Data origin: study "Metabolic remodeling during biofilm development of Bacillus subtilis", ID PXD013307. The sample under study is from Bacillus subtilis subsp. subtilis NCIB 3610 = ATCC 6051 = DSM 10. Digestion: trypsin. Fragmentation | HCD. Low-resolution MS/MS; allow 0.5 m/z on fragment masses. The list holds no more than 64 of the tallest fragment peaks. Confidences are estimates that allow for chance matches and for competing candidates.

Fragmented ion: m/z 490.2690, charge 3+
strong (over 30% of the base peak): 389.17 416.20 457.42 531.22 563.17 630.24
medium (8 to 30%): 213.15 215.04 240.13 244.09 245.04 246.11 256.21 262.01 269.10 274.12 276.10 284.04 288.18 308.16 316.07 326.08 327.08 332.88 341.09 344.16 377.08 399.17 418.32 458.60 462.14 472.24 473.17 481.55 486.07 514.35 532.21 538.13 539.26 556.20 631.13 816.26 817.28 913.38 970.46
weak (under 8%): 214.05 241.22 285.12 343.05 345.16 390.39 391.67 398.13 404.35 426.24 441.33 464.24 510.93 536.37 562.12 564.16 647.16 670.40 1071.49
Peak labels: 288.18 (y2), 416.20 (y3), 531.22 (y4), 630.24 (y5), 816.26 (y6), 913.38 (y7), 457.42 (y7 2+), 970.46 (y8), 486.07 (y8 2+), 1071.49 (y9), 536.37 (y9 2+), 213.15 (b2), 556.20 (b6), 399.17 (y3-NH3), 327.08 (b3 or b7 2+), 532.21 (y4 iso1), 631.13 (y5 iso1), 817.28 (y6 iso1)
ID: IVNATGPWVDQLR
Match confidence: very high, 99%
PTMs: none; Formula: C66H105N19O19; Precursor error: +1.2 ppm; Share of listed intensity explained: 44%; Measured neutral mass: 1467.785 Da